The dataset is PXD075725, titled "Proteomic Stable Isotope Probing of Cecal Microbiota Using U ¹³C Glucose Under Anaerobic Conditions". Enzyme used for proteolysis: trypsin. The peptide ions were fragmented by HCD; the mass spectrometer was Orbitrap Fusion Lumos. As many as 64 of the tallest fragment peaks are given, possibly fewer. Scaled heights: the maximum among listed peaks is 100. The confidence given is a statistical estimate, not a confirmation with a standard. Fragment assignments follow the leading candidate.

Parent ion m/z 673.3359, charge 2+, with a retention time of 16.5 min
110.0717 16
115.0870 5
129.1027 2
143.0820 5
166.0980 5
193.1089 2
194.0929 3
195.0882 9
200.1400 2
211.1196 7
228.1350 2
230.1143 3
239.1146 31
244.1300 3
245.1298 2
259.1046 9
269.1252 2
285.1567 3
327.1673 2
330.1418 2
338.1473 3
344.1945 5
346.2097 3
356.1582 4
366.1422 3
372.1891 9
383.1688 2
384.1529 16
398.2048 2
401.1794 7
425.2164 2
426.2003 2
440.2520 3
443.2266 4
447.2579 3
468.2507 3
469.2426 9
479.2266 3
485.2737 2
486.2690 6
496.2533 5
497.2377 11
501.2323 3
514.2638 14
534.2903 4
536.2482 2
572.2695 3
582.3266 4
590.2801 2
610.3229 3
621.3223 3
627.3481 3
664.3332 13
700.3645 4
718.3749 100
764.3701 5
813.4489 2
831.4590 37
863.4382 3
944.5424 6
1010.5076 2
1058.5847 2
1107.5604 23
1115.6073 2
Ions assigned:
110.0717	imm(H)
211.1196	a(2)
239.1146	b(2)
244.1300	y(2)
664.3332	precursor-H2O^2
764.3701	y(6)
863.4382	y(7)
1010.5076	y(8)
1107.5604	y(9)
Hits:
  HTPFVSNYRPQ (prob. 99%)
Modified residues: none; Chemical formula: C61H88N18O17; Calculated monoisotopic mass: 1344.6575 Da; Explained intensity: 22%; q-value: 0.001; Measured neutral mass: 1344.657 Da; Residues whose order the peaks leave open: H1-T2, S6-R9, P10-Q11